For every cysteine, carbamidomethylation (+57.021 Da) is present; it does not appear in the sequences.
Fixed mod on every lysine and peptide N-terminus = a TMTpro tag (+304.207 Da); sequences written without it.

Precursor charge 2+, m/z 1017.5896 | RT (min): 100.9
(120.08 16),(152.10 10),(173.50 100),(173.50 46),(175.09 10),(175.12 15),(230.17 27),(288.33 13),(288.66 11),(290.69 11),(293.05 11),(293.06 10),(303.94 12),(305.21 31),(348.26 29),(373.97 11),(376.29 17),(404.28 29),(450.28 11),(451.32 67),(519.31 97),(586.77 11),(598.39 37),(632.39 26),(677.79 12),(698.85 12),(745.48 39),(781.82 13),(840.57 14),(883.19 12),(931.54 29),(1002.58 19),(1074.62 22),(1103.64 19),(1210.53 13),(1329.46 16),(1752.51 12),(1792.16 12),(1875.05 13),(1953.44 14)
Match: VDIIADAAYSIFK (99%)
Mods: only the fixed ones | Elemental formula: C83[13C]14H154N16[15N]4O26 | Theoretical neutral mass: 2033.1694 Da | Explained intensity: 46% | Bonds covered: 8 of 12 | Measured neutral mass: 2033.165 Da | Stretches of unproven order: A5-D6, A8-I11
Marked peaks: 120.08 [immonium F] | 305.21 [intact tag] | 376.29 [a1] | 404.28 [b1] | 451.32 [y1] | 519.31 [b2] | 598.39 [y2] | 632.39 [b3] | 745.48 [b4] | 931.54 [b6] | 1002.58 [b7] | 1103.64 [y7]

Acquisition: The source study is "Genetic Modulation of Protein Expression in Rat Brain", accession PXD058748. Source species: Rattus norvegicus. Experimental condition: material: whole brain. Proteins were subjected to digestion with trypsin. The mass spectrometer used was Orbitrap Fusion, with HCD as the fragmentation method.